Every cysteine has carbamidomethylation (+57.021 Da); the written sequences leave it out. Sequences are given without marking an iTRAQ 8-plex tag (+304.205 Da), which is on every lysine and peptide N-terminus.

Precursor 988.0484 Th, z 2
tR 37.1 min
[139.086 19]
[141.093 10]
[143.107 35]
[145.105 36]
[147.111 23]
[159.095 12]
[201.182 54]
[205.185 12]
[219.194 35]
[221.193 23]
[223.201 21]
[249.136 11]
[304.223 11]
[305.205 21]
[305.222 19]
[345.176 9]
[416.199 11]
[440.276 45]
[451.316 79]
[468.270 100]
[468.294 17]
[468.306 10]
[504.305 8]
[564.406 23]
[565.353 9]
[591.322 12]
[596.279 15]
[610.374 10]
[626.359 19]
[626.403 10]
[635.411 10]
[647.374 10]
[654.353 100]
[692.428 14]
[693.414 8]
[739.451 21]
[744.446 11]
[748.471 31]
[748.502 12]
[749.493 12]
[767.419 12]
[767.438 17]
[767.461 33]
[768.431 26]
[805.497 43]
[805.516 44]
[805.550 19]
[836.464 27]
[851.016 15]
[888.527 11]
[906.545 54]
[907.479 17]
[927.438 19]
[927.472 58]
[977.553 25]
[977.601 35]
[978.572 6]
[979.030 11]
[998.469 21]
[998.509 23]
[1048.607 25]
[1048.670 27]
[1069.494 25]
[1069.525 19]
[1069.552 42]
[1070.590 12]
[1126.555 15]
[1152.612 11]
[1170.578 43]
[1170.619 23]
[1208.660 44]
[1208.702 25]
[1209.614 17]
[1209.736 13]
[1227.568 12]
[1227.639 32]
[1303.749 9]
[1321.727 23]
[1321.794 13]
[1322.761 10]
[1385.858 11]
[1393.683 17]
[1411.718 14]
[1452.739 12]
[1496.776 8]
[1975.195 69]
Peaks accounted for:
* 416.199 = LCAA internal
* 440.276 = a1+
* 451.316 = y1+
* 468.270 = b1+
* 564.406 = y2+
* 626.359 = a2+
* 654.353 = b2+
* 739.451 = a3+
* 767.438 = b3+
* 805.516 = y5+
* 906.545 = y6+
* 927.472 = b4+
* 977.601 = y7+
* 979.030 = parent-H2O++
* 998.509 = b5+
* 1069.552 = b6+
* 1170.578 = b7+
* 1208.660 = y9+
* 1209.614 = b8-H2O+
* 1303.749 = y10-H2O+
* 1321.727 = y10+
* 1393.683 = b10-H2O+
* 1411.718 = b10+
Match: YWLCAATGPSIK, near certain
Precursor error: -1.8 ppm
Matched intensity: 42%
Bonds covered: 9 of 11
Protein match: Small ribosomal subunit protein RACK1 (RACK1, A0ABI7Z9T3)
Position in protein: 367-378
Organism: Felis catus
Precursor neutral mass: 1974.082 Da

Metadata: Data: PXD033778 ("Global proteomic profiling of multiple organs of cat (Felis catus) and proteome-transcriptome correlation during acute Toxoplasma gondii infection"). organism=Felis catus. Recorded for this sample: time: 7 days post-infection. Protein digestion was performed with trypsin. Recorded on TripleTOF 5600.